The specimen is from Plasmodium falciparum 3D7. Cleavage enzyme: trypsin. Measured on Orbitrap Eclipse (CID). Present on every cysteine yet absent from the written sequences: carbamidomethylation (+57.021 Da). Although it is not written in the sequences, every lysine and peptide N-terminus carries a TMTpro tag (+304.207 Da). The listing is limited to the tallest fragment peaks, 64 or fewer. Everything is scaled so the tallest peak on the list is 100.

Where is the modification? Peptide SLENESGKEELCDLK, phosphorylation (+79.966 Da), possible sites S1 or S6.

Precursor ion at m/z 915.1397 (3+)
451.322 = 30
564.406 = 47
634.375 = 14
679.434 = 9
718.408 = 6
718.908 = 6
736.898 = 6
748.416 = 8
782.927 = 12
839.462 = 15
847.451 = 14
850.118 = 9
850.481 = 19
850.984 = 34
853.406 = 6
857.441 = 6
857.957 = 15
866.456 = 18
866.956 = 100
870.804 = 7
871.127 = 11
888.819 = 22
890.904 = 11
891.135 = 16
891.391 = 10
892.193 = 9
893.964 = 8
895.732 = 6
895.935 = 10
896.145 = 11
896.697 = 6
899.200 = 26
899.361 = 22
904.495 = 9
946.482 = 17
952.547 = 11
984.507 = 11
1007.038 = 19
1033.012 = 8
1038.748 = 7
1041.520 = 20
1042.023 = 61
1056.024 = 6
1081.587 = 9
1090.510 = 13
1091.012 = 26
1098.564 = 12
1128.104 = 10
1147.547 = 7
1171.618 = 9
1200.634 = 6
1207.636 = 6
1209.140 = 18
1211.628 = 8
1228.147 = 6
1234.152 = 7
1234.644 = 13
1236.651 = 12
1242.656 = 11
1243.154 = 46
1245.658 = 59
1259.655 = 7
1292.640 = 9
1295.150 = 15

Putting the modification on S6 matches b3+ at 634.375 and b4+ at 748.416; putting it on S1 does not. So it is S6: SLENES[Phospho]GKEELCDLK.

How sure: 0.99
Matched peaks:
mz,ion
451.322,y1+
564.406,y2+
634.375,b3+
679.434,y3+
718.408,b8-H3PO4++
718.908,b8-H3PO4++ isotope
748.416,b4+
782.927,b9-H3PO4++
839.462,y4+
847.451,b10-H3PO4++
850.481,y9++
850.984,y9++ isotope
946.482,b6-H3PO4+
952.547,y5+
1041.520,b13-H3PO4++
1081.587,y6+
1090.510,b13++
1091.012,b13++ isotope